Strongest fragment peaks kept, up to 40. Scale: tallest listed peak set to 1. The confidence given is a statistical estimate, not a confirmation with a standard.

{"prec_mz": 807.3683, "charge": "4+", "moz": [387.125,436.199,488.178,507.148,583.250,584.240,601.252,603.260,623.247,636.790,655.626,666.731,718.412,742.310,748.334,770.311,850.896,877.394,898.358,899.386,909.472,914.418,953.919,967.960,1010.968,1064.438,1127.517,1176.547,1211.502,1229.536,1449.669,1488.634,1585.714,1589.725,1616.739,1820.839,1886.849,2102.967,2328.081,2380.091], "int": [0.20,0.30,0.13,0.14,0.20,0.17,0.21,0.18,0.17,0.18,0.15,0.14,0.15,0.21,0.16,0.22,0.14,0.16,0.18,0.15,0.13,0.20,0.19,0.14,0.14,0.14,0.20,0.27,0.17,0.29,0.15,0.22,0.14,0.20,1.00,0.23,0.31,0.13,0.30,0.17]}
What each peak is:
y(16)^2: 914.418
b(5): 623.247
b(6) +F: 770.311
b(7) +Q: 898.358
b(10) +PSF: 1229.536
b(20)^2: 1127.517
y(8)-CH4SO: 909.472
y(17)-CH4SO: 1820.839
b(9)-H2O: 1064.438
b(10)-H2O: 1211.502
Hits:
  C(+57.02)PETLFQPSFIGMESAGIHETTYNSIM(+15.99)K and a sodium ion in place of a proton (+21.982 Da), position not fixed by the fragments (prob. 15%)
  C(+57.02)PETLFQPSFIGM(+15.99)ESAGIHETTYNSIMK and a sodium ion in place of a proton (+21.982 Da), position not fixed by the fragments (prob. 10%)
The fragments leave the site open.
Neutral mass: 3225.444 Da

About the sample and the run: Derived from Mus musculus. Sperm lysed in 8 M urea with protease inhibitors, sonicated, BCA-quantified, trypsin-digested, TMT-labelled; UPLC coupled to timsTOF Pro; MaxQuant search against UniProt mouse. Recorded for this sample: material: sperm from caudal epididymis; time: 8 weeks old; multiplexed genotypes: Tmem232 knockout and wild type. enzyme=trypsin. The measurements were made on timsTOF Pro. Processing: isotope clusters collapsed and converted to charge 1; other peaks left as measured.